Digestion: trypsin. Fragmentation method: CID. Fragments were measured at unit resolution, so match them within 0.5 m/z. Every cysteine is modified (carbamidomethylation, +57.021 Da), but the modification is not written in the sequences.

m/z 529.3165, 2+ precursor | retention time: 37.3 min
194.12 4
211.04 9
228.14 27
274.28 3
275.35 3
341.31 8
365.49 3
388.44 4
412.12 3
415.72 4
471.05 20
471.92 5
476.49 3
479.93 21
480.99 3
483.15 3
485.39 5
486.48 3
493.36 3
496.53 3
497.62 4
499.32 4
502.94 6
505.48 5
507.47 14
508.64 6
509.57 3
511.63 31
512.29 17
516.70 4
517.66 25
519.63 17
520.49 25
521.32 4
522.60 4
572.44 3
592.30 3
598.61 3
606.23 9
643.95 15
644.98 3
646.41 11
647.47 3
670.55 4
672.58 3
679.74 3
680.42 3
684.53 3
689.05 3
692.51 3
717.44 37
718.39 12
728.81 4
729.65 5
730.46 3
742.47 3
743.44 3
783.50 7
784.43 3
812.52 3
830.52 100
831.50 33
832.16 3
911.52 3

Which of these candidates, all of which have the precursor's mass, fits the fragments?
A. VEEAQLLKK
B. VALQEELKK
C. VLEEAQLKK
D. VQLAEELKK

D: VQLAEELKK. The counts of b and y ions that match are 7 for A, 9 for B, 8 for C and 14 for D.

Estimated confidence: 0.99
Fragment assignments: 275.35 -> y_2 | 388.44 -> y_3 | 646.41 -> y_5 | 717.44 -> y_6 | 830.52 -> y_7 | 479.93 -> y_8²⁺ | 228.14 -> b_2 | 341.31 -> b_3 | 783.50 -> b_7 | 911.52 -> b_8 | 499.32 -> y_4-H2O | 812.52 -> y_7-H2O | 471.05 -> y_8-H2O²⁺ | 211.04 -> b_2-NH3 | 520.49 -> parent-H2O²⁺ | 647.47 -> y_5 isotope | 718.39 -> y_6 isotope | 784.43 -> b_7 isotope | 831.50 -> y_7 isotope